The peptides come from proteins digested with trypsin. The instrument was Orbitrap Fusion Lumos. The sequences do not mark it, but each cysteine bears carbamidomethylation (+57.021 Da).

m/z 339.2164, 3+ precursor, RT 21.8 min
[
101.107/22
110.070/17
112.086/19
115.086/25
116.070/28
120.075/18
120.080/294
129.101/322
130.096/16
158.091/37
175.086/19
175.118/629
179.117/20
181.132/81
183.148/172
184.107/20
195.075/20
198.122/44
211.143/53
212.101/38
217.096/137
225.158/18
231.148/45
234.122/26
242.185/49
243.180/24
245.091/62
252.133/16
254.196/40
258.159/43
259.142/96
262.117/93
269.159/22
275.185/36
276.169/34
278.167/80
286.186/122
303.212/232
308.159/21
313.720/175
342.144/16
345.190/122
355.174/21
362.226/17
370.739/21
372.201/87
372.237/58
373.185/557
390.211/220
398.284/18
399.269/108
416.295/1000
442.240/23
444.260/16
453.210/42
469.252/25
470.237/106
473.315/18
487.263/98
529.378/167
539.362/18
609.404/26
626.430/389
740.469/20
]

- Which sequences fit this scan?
  KFNPILKR
Confidence: firm

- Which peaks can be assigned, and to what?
  175.12: y1
303.21: y2
416.30: y3
529.38: y4
626.43: y5
313.72: y5^2
740.47: y6
370.74: y6^2
276.17: b2
390.21: b3
487.26: b4
158.09: y1-17
286.19: y2-17
398.28: y3-18
399.27: y3-17
609.40: y5-17
362.23: y6-17^2
258.16: b2-18
259.14: b2-17
372.20: b3-18
373.19: b3-17
469.25: b4-18
470.24: b4-17
101.11: a1
183.15: internal PI-28
184.11: internal NP-28
211.14: internal PI
212.10: internal NP
234.12: internal FN-28
242.19: internal LK
262.12: internal FN
112.09: R-17 immonium
120.08: F immonium